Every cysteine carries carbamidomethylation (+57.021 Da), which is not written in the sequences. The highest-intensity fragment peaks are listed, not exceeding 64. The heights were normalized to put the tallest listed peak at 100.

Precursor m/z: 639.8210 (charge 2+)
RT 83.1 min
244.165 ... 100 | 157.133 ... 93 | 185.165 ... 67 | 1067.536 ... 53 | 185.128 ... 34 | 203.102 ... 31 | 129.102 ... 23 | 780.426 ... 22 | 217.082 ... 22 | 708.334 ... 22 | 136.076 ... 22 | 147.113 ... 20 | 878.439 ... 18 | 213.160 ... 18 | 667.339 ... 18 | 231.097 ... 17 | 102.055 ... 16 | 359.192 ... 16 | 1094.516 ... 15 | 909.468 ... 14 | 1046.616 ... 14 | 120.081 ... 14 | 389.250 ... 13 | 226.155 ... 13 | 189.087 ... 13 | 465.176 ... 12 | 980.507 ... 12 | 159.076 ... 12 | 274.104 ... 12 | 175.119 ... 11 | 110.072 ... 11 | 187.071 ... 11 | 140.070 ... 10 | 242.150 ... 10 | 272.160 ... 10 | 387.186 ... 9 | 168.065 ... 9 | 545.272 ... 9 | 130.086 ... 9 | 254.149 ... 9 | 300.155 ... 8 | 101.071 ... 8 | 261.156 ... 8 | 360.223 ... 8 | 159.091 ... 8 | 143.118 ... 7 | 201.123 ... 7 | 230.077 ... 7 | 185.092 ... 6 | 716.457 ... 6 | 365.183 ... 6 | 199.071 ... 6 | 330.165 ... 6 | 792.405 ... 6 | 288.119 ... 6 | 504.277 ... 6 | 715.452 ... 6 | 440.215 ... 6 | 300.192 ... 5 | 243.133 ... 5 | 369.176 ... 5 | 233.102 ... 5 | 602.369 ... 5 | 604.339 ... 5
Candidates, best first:
- ALSEGIYWDPK: secure
Molecular formula: C60H87N13O18
Monoisotopic mass: 1277.6292 Da
Precursor error: -1.4 ppm
Share of listed intensity explained: 48%
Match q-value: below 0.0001
Marked peaks: 102.06 -> immonium E, 129.10 -> y1-18, 130.09 -> y1-17, 136.08 -> immonium Y, 147.11 -> y1, 157.13 -> a2, 159.09 -> immonium W, 185.13 -> b2, 226.16 -> y2-18, 244.17 -> y2, 254.15 -> b3-18, 272.16 -> b3, 274.10 -> int(SEG), 300.16 -> int(EGI), 330.17 -> int(LSE), 359.19 -> y3, 387.19 -> int(LSEG), 440.22 -> b5-18, 465.18 -> int(YWD), 545.27 -> y4, 708.33 -> y5, 878.44 -> y7, 1094.52 -> y9
Likely co-fragmented peptide: VISAEIYDTIR (2+, m/z 640.35): 175.12 -> y1, 213.16 -> b2, 300.19 -> b3, 389.25 -> y3, 504.28 -> y4, 667.34 -> y5, 780.43 -> y6, 909.47 -> y7, 980.51 -> y8, 1067.54 -> y9

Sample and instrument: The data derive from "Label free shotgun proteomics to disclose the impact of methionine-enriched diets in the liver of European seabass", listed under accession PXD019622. Sample source (organism): Dicentrarchus labrax. Recorded for this sample: material: liver; time: 85 days of feeding. The peptides result from digestion with trypsin. The spectra were recorded on Q Exactive.